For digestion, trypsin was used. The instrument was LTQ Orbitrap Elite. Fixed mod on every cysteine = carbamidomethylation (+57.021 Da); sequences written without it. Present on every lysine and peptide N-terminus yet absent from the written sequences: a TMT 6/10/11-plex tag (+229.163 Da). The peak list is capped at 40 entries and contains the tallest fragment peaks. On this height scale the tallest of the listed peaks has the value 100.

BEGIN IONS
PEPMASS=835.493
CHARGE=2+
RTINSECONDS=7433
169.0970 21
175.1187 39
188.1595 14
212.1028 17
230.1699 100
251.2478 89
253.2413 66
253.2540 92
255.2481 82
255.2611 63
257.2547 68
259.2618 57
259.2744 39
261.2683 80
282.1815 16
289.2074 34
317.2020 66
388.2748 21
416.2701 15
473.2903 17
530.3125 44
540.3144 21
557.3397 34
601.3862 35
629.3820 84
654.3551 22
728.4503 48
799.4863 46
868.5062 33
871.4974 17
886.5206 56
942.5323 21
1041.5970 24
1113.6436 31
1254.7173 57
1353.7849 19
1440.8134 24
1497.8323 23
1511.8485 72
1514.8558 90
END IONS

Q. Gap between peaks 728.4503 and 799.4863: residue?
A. That is a gap of 71.0360, so it matches alanine (A) (residue mass 71.0371).

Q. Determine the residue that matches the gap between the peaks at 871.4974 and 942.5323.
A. It works out to 71.0349, which fits alanine (A) (residue mass 71.0371).

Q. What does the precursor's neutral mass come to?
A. 1668.971 Da. Working: subtract the proton mass 1.00728 from the m/z, then multiply by 2.

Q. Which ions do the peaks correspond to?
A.
m/z 175.1187: y1 +R
m/z 557.3397: y5
m/z 871.4974: y8 +SIN
m/z 942.5323: y9 +A
m/z 1041.5970: y10 +V
m/z 1254.7173: y13 +GGV
m/z 1353.7849: y14 +V
m/z 317.2020: b1 +S
m/z 416.2701: b2 +V
m/z 473.2903: b3 +G
m/z 530.3125: b4 +G
m/z 629.3820: b5 +V
m/z 728.4503: b6 +V
m/z 799.4863: b7 +A
m/z 886.5206: b8 +S
m/z 1113.6436: b10 +IN
m/z 540.3144: y5-17
m/z 654.3551: y6-17
m/z 868.5062: b8-18
m/z 289.2074: a1
m/z 388.2748: a2
m/z 601.3862: a5
m/z 169.0970: int. PA
m/z 212.1028: int. NP
m/z 282.1815: int. PAL
m/z 230.1699: tag ion

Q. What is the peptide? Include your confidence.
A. SVGGVVASINPALTR [99%]

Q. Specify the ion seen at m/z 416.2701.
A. The peak at m/z 416.2701 is b2: the first 2 residues (SV), charge 1+.